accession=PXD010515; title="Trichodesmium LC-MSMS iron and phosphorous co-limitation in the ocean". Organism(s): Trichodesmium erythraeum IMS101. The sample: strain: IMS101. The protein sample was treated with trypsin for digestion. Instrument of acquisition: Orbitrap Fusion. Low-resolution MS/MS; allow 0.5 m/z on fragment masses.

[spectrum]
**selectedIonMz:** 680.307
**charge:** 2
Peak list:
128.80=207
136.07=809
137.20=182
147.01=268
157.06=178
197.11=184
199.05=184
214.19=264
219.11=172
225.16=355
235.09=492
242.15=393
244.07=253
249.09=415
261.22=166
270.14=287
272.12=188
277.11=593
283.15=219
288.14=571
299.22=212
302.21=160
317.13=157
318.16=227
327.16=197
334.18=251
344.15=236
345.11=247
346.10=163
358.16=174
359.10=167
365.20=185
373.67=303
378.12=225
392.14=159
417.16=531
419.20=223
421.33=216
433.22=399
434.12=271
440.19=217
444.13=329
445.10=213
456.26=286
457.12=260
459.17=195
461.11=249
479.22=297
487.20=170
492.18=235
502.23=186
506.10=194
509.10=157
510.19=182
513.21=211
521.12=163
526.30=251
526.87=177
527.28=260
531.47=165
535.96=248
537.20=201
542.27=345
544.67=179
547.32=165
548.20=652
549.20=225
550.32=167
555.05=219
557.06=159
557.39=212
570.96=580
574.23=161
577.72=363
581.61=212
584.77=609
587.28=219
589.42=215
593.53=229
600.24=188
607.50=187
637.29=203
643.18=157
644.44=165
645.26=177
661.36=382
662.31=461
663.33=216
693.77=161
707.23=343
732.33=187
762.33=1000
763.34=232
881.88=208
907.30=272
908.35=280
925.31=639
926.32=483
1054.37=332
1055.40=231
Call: ASFEYTIDDGNK
Confidence: high
PTMs: none; Elemental formula: C59H86N14O23; Theoretical neutral mass: 1358.5990 Da; Bond coverage: 9 of 11; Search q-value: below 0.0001; Source protein: Integrin, beta chain-like (Tery_1890, Q114C8); Residues: 411-422
Peaks accounted for: y1 147.01 | y2 261.22 | y3 318.16 | y4 433.22 | y5 548.20 | y6 661.36 | y7 762.33 | y8 925.31 | y9 1054.37 | y2-NH3 244.07 | b3-H2O 288.14 | b4-H2O 417.16 | imm(Y) 136.07 | y5 iso1 549.20 | y7 iso1 763.34 | y8 iso1 926.32 | y9 iso1 1055.40